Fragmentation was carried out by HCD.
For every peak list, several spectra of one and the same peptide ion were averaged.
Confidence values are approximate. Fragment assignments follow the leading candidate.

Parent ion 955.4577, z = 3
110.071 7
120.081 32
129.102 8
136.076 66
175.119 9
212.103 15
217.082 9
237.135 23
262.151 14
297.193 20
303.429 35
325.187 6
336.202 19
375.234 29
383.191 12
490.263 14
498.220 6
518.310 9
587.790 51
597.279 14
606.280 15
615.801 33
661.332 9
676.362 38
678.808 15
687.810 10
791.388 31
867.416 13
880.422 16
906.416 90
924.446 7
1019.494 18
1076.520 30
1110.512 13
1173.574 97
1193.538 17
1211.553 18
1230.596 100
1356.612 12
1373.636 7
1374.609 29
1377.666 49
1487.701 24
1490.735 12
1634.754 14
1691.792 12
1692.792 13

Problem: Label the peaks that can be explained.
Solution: y1 +R (175.119), y2 +S (262.151), y3 +L (375.234), y4 +D (490.263), y6 +SV (676.362), y7 +D (791.388), y8 +D (906.416), y9 +I (1019.494), y10 +G (1076.520), y11 +P (1173.574), y12 +G (1230.596), y12++ (615.801), y13 +F (1377.666), y14 +L (1490.735), b2 +VH (237.135), b3 +V (336.202), b8 (867.416), b9 +G (924.446), b11 +AD (1110.512), b12 +T (1211.553), b12++ (606.280), b13 +Y (1374.609), b13++ (687.810), b14 +L (1487.701), b15 +F (1634.754), b16 +G (1691.792), b5-H2O (518.310), b12-H2O (1193.538), b12-H2O++ (597.279), b13-H2O (1356.612), b13-H2O++ (678.808), GPG internal (212.103), DT internal (217.082), GPGI internal (325.187), PGID internal (383.191), PGIDD internal (498.220), imm(H) (110.071), imm(F) (120.081), imm(Y) (136.076), b16 M+1 (1692.792)

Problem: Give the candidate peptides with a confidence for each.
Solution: VHVSISN(deam)EGADTYLFGPGIDDSVDLSR, 99%